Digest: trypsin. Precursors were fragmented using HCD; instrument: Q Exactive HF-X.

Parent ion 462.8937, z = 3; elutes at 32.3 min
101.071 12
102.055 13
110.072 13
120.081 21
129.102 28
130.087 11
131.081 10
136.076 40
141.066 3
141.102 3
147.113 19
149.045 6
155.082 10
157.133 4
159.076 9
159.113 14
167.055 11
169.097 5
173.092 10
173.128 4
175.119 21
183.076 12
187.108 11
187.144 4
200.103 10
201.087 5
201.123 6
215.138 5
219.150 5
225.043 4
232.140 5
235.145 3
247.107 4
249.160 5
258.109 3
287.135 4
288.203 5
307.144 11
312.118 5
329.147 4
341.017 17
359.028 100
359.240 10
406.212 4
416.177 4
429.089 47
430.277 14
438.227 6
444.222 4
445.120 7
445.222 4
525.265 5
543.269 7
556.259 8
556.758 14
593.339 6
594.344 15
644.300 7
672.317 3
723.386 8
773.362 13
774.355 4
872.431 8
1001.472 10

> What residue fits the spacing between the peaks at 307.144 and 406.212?
It works out to 99.068, which fits valine (V) (residue mass 99.068).

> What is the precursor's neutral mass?
Neutral mass: 1385.659 Da; formula: (m/z − 1.00728) × 3.

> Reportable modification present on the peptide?
Yes. To report: carbamidomethylation on C11.

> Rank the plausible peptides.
{"VSAQEVTEHVC[+57.0215]K": "99%"}

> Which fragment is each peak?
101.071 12 Imm-Q
102.055 13 Imm-E
110.072 13 Imm-H
120.081 21 ?
129.102 28 y1-H2O
130.087 11 y1-NH3
131.081 10 ?
136.076 40 ?
141.066 3 ?
141.102 3 ?
147.113 19 y1
149.045 6 ?
155.082 10 ?
157.133 4 ?
159.076 9 ?
159.113 14 a2
167.055 11 ?
169.097 5 b2-H2O
173.092 10 ?
173.128 4 ?
175.119 21 ?
183.076 12 ?
187.108 11 b2
187.144 4 ?
200.103 10 ?
201.087 5 ?
201.123 6 ?
215.138 5 ?
219.150 5 ?
225.043 4 ?
232.140 5 ?
235.145 3 ?
247.107 4 ?
249.160 5 ?
258.109 3 ?
287.135 4 internal SAQ
288.203 5 ?
307.144 11 y2
312.118 5 ?
329.147 4 internal AQE
341.017 17 ?
359.028 100 ?
359.240 10 ?
406.212 4 y3
416.177 4 internal SAQE
429.089 47 ?
430.277 14 ?
438.227 6 ?
444.222 4 ?
445.120 7 ?
445.222 4 ?
525.265 5 ?
543.269 7 y4
556.259 8 y9-H2O²⁺
556.758 14 y9-NH3²⁺
593.339 6 ?
594.344 15 ?
644.300 7 y11²⁺
672.317 3 y5
723.386 8 ?
773.362 13 y6
774.355 4 ?
872.431 8 y7
1001.472 10 y8

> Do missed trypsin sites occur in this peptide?
Missed sites: 0.

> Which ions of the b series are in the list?
b2.